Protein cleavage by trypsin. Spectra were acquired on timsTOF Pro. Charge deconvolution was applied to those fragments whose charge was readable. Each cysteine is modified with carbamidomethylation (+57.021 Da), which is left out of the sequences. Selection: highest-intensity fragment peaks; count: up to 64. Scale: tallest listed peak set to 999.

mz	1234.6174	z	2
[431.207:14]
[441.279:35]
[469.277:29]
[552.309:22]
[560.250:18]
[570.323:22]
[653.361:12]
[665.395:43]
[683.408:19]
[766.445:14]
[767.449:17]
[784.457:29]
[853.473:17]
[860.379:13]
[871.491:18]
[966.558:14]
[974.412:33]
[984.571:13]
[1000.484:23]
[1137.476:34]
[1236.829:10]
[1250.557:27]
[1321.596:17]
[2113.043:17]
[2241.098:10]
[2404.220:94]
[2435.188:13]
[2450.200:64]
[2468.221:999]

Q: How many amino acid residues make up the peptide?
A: Residue count: 22.

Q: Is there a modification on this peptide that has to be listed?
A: Yes, oxidation on M21.

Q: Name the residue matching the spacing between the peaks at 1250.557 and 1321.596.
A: The spacing of 71.039 matches alanine (A), whose residue mass is 71.037.

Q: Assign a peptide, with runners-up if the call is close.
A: {"GGLAGLTLTSLYALYNNWEHM(ox)K": 0.99}

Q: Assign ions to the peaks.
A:
2468.221: parent
665.395: b8-H2O
441.279: a6
1137.476: y8
974.412: y7
469.277: b6
784.457: b9
1250.557: y9
1000.484: y16²⁺
552.309: b7-H2O
570.323: b7
683.408: b8
871.491: b10
560.250: y4
1321.596: y10
853.473: b10-H2O
2113.043: y17
431.207: y3
966.558: b11-H2O
766.445: b9-H2O
984.571: b11
860.379: y6
2241.098: y19

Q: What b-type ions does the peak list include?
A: b6, b7, b8, b9, b10 and b11.

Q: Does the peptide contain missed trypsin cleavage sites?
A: Missed sites: 0.

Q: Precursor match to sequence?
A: Compared with the calculated m/z (1234.6176), the error amounts to -0.1 ppm.